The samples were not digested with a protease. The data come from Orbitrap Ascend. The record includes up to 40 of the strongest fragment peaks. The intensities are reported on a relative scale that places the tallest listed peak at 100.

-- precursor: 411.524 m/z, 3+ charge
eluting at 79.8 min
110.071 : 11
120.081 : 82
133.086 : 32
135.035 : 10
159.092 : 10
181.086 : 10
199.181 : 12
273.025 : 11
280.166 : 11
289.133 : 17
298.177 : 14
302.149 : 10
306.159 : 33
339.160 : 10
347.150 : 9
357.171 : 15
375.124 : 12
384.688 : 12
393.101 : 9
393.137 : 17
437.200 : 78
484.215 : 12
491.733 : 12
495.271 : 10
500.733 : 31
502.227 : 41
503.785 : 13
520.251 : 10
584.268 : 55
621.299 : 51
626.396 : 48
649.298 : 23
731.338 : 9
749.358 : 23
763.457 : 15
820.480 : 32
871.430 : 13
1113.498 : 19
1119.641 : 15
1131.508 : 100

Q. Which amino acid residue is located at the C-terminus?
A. Methionine, written M.

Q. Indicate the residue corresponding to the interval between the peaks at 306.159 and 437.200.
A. The two peaks differ by 131.041; this matches methionine (M), residue mass 131.040.

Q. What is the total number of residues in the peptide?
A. 9 amino acid residues.

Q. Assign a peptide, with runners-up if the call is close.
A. TERDFFMRM [99%]

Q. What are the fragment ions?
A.
  120.081 imm. F
  289.133 y2-NH3
  306.159 y2
  437.200 y3
  484.215 b4-H2O
  502.227 b4
  584.268 y4
  621.299 a5
  649.298 b5
  731.338 y5
  1113.498 y8-H2O
  1131.508 y8